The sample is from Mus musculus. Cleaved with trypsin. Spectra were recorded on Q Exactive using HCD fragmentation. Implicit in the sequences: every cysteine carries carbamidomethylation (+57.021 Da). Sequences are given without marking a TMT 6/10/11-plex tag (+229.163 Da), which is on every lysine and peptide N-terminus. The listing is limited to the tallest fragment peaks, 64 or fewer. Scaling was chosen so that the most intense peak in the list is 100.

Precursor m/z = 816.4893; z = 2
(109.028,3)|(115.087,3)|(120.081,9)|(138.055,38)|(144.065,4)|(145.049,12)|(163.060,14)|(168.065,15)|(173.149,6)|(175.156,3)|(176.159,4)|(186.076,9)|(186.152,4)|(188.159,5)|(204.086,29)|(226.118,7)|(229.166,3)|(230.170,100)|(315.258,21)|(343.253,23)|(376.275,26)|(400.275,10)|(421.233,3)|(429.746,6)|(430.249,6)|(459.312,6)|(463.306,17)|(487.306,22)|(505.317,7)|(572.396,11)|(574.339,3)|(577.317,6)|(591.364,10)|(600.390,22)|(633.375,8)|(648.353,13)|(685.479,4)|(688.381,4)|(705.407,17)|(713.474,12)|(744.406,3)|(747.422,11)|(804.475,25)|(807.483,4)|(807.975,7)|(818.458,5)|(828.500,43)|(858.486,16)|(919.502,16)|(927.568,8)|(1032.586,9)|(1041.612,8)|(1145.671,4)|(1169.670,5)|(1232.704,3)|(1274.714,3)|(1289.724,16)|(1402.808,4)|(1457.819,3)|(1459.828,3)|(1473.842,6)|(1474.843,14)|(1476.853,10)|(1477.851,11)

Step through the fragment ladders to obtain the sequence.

The precursor at m/z 816.4893 with charge 2+ has a neutral mass of 1630.964 Da.

Stepping through the y ions from the C-terminus, beginning from water plus a proton (19.018):
y1 376.275: +357.257 = K(+229.16)
y2 463.306: +87.031 = S
y3 591.364: +128.058 = Q
y4 705.407: +114.043 = N
y5 804.475: +99.068 = V
y6 919.502: +115.027 = D
y7 1032.586: +113.084 = L/I
y8 1145.671: +113.085 = L/I
y9 1232.704: +87.033 = S
y10 1289.724: +57.020 = G
From the final y ion to the full peptide (MH+): 342.25 = L/I with the terminal +229.16

b series, read from the N-terminus, beginning at a proton (1.007):
b1 343.253: +342.246 = L/I with the terminal +229.16
b2 400.275: +57.022 = G
b3 487.306: +87.031 = S
b4 600.390: +113.084 = L/I
b5 713.474: +113.084 = L/I
b6 828.500: +115.026 = D
b7 927.568: +99.068 = V
b8 1041.612: +114.044 = N
b9 1169.670: +128.058 = Q
How far from the last b ion to MH+ minus water? 444.29 = possibly K(+229.16) + S (order not shown)

Peptide match IGSLIDVNQSK; calc. mass 1630.966 Da. The steps do not tell L from I, so the letters chosen there are not shown by the ladders.

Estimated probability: 99%
Annotated peaks: 230.170 [intact tag], 315.258 [a1], 343.253 [b1], 376.275 [y1], 400.275 [b2], 459.312 [a3], 463.306 [y2], 487.306 [b3], 572.396 [a4], 574.339 [y3-NH3], 591.364 [y3], 600.390 [b4], 685.479 [a5], 688.381 [y4-NH3], 705.407 [y4], 713.474 [b5], 804.475 [y5], 807.483 [parent-H2O^2], 807.975 [parent-NH3^2], 828.500 [b6], 919.502 [y6], 927.568 [b7], 1032.586 [y7], 1041.612 [b8], 1145.671 [y8], 1169.670 [b9], 1232.704 [y9], 1289.724 [y10]